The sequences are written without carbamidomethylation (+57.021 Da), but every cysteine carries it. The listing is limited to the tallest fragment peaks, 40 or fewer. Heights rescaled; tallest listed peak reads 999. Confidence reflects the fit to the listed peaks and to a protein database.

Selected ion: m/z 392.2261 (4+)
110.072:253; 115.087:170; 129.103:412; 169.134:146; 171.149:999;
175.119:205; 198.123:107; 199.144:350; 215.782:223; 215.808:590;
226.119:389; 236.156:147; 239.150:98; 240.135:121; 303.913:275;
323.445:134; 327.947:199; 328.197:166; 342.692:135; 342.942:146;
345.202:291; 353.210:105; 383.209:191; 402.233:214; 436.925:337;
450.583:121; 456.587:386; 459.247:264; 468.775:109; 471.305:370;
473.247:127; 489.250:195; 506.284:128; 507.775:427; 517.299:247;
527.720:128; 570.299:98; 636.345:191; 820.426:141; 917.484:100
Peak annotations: {"y4": 402.233, "y6": 636.345, "y8": 820.426, "y9": 917.484, "y9++": 459.247, "y10++": 507.775, "y13+++": 456.587, "y13++++": 342.692, "b2": 199.144, "y1-H2O": 129.103, "a2": 171.149, "imm. H": 110.072, "y13++++ isotope": 342.942}
Top hit: VVPQKPPPSPHPTGK [0.90]
Modifications: none
Formula: C72H116N20O19
Mass error: +1.7 ppm
Explained intensity: 43%
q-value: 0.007
Precursor neutral mass: 1564.875 Da
Residues whose order the peaks leave open: P3-K5, P8-S9, P10-H11, P12-K15

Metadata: The origin of the sample is Mus musculus. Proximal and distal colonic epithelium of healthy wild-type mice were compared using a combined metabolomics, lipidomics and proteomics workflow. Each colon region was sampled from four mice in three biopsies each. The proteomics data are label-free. Experimental condition: genotype: wild type; health: healthy. Protease used: trypsin. The measurements used Q Exactive HF-X as the mass spectrometer and HCD for fragmentation.